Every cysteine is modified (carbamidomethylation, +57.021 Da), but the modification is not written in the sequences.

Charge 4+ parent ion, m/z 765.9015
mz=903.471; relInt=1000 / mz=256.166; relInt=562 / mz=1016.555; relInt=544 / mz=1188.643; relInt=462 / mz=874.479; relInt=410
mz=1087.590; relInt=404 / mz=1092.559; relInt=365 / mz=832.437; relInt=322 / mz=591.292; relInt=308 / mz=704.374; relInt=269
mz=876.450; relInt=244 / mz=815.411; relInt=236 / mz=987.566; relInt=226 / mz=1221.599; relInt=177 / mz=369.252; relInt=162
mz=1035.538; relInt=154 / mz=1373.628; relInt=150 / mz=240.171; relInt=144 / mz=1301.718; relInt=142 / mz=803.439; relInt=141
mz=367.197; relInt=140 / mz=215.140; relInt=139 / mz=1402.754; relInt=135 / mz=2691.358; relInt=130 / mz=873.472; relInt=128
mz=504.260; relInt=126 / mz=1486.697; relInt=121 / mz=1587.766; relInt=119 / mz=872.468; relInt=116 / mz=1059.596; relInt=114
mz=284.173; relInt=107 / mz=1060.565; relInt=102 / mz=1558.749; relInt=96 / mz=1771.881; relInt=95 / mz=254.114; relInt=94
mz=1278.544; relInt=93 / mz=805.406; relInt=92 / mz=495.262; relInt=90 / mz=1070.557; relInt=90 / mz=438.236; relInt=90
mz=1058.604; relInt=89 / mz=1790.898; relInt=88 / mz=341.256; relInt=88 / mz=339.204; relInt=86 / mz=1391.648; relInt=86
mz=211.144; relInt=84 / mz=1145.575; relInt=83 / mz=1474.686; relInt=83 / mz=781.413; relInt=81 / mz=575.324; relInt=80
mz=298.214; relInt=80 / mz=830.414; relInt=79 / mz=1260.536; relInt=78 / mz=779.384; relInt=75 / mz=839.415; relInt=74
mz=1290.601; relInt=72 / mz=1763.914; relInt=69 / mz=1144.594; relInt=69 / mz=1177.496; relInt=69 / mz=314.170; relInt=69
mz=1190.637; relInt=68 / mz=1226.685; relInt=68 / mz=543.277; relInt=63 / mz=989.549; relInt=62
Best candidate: ALALLDCFRPGDESLTLTALAQLSGYHK (prob. 99%)
PTMs: only the fixed ones; Formula: C136H218N36O42S; Explained intensity: 49%; Bonds covered: 13 of 27; Precursor neutral mass: 3059.577 Da; Stretches of unproven order: A1-A3, L5-R9, P10-T16, G25-Y26, H27-K28
Fragment matches: y8 = 903.471, b3 = 256.166, y9 = 1016.555, y11 = 1188.643, y10 = 1087.590, y7 = 832.437, y5 = 591.292, y6 = 704.374, y7-17 = 815.411, b4 = 369.252, y12 = 1301.718, internal LT = 215.140, y4 = 504.260, y2 = 284.173, b9 = 1060.565, y10-17 = 1070.557, a4 = 341.256, internal LAL = 298.214

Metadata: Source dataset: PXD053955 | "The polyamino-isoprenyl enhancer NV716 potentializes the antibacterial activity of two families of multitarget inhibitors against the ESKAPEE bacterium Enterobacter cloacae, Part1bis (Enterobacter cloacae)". The sample is from Enterobacter cloacae. Conditions of this sample: strain: ATCC 23355; material: cell lysate; extract: streptavidin enrichment of click-labelled proteins. Enzyme: trypsin. The peptides were measured on Q Exactive Plus. Fragment m/z values are singly charged equivalents where a charge could be assigned, and as recorded otherwise.